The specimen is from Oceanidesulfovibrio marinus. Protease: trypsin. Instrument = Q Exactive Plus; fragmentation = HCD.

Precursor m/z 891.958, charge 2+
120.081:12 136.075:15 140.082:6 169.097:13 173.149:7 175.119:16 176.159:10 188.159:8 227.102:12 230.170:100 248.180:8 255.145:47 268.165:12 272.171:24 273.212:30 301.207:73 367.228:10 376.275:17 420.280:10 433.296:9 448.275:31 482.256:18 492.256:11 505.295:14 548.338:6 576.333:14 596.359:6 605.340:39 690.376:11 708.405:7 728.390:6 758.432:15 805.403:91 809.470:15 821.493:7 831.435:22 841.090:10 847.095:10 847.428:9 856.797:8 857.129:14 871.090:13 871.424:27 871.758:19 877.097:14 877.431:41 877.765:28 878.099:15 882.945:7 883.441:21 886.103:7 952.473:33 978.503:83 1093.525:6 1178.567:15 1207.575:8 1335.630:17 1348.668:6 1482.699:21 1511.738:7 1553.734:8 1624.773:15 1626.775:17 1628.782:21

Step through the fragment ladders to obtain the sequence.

The precursor ion at m/z 891.958 carries charge 2+, so its neutral mass is 1781.901 Da.

y ladder (C-terminus first), start = water + proton (19.018):
y1 175.119: +156.101 = R
y2 272.171: +97.052 = P
y4 492.256: +220.085 = a gap that fits G + Y (order open)
y5 605.340: +113.084 = L/I
y7 831.435: +226.095 = a gap that fits E + P (order open)
y8 978.503: +147.068 = F
y9 1093.525: +115.022 = D
y10 1207.575: +114.050 = N
y? 1335.630: +128.055 = a gap that fits Q, or A + G (order open)
y? 1482.699: +147.069 = F
Step from the last y ion to MH+: 300.21 = A with the terminal +229.16

Reading from the N-terminal end, the b series starts at a proton (1.007):
b1 301.207: +300.200 = A with the terminal +229.16
b2 448.275: +147.068 = F
b3 505.295: +57.020 = G
b4 576.333: +71.038 = A
b5 690.376: +114.043 = N
b6 805.403: +115.027 = D
b7 952.473: +147.070 = F
b9 1178.567: +226.094 = a gap that fits E + P (order open)
b11 1348.668: +170.101 = a gap that fits A + V, or G + L/I (order open)
b12 1511.738: +163.070 = Y
Mass difference, last b ion to MH+ minus H2O: 253.16 = a gap that fits P + R (order open)

b 1348.668 plus y 492.256 differs from the neutral mass plus two protons by 57.01 = G

What the steps support is (+229.16)-AFGANDF<226.094>LGYPR; they leave the rest open. Any L could be I.

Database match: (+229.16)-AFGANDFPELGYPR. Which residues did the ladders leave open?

226.094 = PE (calculated 226.095)
The whole peptide comes to 1781.894 Da, against 1781.901 measured.

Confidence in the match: high, 99%
Assigned peaks:
120.081,Imm-F
136.075,Imm-Y
175.119,y1
227.102,internal PE
230.170,tag ion
255.145,y2-NH3
272.171,y2
273.212,a1
301.207,b1
420.280,a2
448.275,b2
492.256,y4
505.295,b3
548.338,a4
576.333,b4
605.340,y5
690.376,b5
805.403,b6
831.435,y7
882.945,precursor-H2O^2+
883.441,precursor-NH3^2+
952.473,b7
978.503,y8
1093.525,y9
1178.567,b9
1207.575,y10
1335.630,y12
1348.668,b11
1482.699,y13
1511.738,b12